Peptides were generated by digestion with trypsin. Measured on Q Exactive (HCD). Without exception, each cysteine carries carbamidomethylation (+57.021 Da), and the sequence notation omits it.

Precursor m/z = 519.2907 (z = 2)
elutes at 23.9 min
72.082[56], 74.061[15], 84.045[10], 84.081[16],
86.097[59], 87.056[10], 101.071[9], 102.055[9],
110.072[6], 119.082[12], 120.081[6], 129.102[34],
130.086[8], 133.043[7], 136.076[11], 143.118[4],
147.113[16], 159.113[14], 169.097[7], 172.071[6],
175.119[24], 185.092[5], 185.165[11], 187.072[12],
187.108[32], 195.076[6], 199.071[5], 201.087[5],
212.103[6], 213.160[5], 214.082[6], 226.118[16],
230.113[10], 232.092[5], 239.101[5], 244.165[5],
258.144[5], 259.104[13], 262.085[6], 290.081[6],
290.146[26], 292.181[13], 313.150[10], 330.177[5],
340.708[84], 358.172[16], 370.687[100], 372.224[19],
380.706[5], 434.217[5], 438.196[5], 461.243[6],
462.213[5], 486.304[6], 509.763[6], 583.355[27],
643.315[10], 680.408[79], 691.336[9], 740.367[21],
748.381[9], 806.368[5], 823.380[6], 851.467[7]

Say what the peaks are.
- 340.708: y_6 2+
- 680.408: y_6
- 86.097: immonium L/I
- 72.082: immonium V
- 187.108: b_2
- 583.355: y_5
- 175.119: y_1
- 372.224: y_3-NH3
- 358.172: b_4
- 226.118: b_3-H2O
- 74.061: immonium T
- 159.113: a_2
- 259.104: internal-SGN
- 292.181: y_5 2+
- 87.056: immonium N
- 169.097: b_2-H2O
- 851.467: y_8
- 461.243: y_9-NH3 2+
- 172.071: internal-GN
- 212.103: internal-NP
- 486.304: y_4
- 330.177: a_4
- 438.196: b_5-NH3

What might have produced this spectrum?
VSGNPPPTIR (high, 99%)